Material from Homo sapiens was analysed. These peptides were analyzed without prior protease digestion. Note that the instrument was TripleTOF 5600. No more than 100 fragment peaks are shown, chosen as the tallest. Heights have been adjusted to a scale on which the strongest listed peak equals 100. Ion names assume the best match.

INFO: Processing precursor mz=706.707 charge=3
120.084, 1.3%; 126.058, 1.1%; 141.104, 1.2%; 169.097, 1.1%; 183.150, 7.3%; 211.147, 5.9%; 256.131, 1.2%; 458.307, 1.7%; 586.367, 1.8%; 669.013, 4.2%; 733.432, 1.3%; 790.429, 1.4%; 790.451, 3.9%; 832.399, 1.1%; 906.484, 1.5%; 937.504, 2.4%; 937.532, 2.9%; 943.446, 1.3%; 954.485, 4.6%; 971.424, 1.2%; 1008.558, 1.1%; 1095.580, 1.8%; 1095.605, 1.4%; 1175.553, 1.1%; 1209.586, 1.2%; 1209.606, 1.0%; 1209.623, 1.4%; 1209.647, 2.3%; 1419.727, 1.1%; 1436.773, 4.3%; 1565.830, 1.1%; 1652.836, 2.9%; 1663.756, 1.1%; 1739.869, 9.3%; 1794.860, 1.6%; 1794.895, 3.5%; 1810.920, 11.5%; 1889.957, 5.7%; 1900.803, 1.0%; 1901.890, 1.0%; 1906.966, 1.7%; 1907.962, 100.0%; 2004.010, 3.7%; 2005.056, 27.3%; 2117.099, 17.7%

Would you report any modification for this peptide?
No.

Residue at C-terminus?
Leucine or isoleucine (L/I)

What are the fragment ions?
458.307 y4, 586.367 y5 +Q, 733.432 y6 +F, 790.451 y7 +G, 937.532 y8 +F, 1008.558 y9 +A, 1095.605 y10 +S, 1209.647 y11 +N, 1436.773 y13 +AR, 1565.830 y14 +E, 1652.836 y15 +S, 1739.869 y16 +S, 1810.920 y17 +A, 1907.962 y18 +P, 954.485 y18^2, 2005.056 y19 +P, 669.013 y19^3, 211.147 b2 +LP, 1419.727 y13-NH3, 1889.957 y18-H2O, 183.150 a2, 169.097 internal PA, 256.131 internal PAS

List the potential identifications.
LPPASSEARNSAFGFQGRLL (confidence 99%)